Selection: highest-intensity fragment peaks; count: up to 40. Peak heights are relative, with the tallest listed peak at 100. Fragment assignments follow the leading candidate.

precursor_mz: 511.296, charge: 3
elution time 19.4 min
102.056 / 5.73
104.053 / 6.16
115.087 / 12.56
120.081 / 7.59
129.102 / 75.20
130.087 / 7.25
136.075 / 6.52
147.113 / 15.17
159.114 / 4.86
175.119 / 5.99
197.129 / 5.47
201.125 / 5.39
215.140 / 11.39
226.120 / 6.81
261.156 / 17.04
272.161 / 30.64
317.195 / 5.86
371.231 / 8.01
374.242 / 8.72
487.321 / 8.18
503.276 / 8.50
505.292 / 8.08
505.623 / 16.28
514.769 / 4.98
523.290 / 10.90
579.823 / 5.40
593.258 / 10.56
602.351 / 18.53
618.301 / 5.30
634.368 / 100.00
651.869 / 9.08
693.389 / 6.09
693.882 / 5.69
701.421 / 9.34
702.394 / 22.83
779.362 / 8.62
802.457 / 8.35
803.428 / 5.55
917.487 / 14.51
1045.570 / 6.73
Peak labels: y1-H2O 129.102 | y13++ 702.394 | y5 602.351 | y2 261.156 | precursor-NH3+++ 505.623 | y1 147.113 | y8 917.487 | b10++ 523.290 | y6 701.421 | y12++ 651.869 | y3 374.242 | y7 802.457 | y4 487.321 | precursor-H2O+++ 505.292 | y1-NH3 130.087 | b10 1045.570 | b13++ 693.389 | y13-NH3++ 693.882 | b11++ 579.823 | b10-NH3++ 514.769
Candidate: KTGSIKDTVDILNK
Match probability: 0.99
PTMs: none; Formula: C66H118N18O23; Calculated monoisotopic mass: 1530.8617 Da; Explained intensity: 52%; Cleavages seen: 10 of 13; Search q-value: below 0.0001; Protein: dolichyl-phosphooligosaccharide-protein glycotransferase (MMP1424, Q6LXC8); Location: 605-618; Measured neutral mass: 1530.866 Da; Stretches of unproven order: G3-K6

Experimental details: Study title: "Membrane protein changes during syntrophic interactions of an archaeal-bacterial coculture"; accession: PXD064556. Species in the dataset: Nitratidesulfovibrio vulgaris str. Hildenborough and Methanococcus maripaludis S2. The study examines how membrane proteins change when the methanogenic archaeon Methanococcus maripaludis grows in syntrophic coculture with the bacterium Desulfovibrio vulgaris. Monocultures of each partner and cocultures were grown anaerobically in CCMA medium to stationary phase, in 5 biological replicates each, and analysed by label-free proteomics. Sample conditions: treatment: monoculture; material: whole cells; medium: CCMA medium, anaerobic, 37 °C; time: stationary phase. The protease used was trypsin. Fragmentation by HCD; spectra measured on Orbitrap Exploris 480.